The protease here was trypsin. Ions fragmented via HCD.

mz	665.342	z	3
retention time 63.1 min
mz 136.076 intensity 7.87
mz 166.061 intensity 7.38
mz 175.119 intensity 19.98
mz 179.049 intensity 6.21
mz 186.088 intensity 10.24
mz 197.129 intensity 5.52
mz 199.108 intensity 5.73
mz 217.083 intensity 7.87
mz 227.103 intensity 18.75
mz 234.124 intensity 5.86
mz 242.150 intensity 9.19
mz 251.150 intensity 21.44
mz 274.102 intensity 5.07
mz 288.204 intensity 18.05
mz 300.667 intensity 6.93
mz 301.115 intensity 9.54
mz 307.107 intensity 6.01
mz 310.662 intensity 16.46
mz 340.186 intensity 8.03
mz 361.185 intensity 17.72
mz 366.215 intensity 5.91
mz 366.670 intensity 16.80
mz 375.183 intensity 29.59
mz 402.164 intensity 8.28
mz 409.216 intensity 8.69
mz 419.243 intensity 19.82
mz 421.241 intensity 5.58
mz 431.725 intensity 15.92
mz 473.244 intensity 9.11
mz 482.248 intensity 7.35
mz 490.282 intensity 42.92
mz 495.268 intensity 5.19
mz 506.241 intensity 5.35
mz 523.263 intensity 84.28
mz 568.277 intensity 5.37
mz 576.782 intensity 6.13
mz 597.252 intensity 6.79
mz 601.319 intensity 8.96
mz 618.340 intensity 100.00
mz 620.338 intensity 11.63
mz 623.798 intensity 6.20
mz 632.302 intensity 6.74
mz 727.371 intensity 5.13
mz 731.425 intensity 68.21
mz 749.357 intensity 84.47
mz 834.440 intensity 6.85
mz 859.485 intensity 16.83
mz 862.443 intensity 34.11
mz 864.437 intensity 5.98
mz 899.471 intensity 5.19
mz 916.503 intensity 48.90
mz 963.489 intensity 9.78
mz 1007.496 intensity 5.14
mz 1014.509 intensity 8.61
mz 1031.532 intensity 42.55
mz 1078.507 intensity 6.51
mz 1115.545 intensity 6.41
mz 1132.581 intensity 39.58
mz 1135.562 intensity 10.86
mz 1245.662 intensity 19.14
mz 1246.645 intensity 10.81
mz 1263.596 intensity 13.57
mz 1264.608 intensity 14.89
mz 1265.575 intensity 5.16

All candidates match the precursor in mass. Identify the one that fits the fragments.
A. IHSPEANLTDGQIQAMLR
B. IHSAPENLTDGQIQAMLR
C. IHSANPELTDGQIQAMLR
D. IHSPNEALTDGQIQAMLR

Best fit: C
The b and y ions that match come to 23 for A, 24 for B, 26 for C and 23 for D.

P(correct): 99%
Ions assigned:
y1	175.119
AN internal	186.088
PE-CO internal	199.108
TD internal	217.083
PE internal	227.103
QI internal	242.150
b2	251.150
TDG internal	274.102
y2	288.204
DGQ internal	301.115
b6++	310.662
PEL internal	340.186
y6++	366.215
b7-NH3++	366.670
b7++	375.183
TDGQ internal	402.164
b4	409.216
y3	419.243
b8++	431.725
b9-H2O++	473.244
b9++	482.248
y4	490.282
a5	495.268
b5-NH3	506.241
b5	523.263
b11++	568.277
y5	618.340
b12++	632.302
y13-H2O++	727.371
y6	731.425
b7	749.357
y7	859.485
b8	862.443
y8-NH3	899.471
y8	916.503
b9	963.489
y9-NH3	1014.509
y9	1031.532
b10	1078.507
y10-NH3	1115.545
y10	1132.581
y11	1245.662
b12	1263.596
b12 isotope	1264.608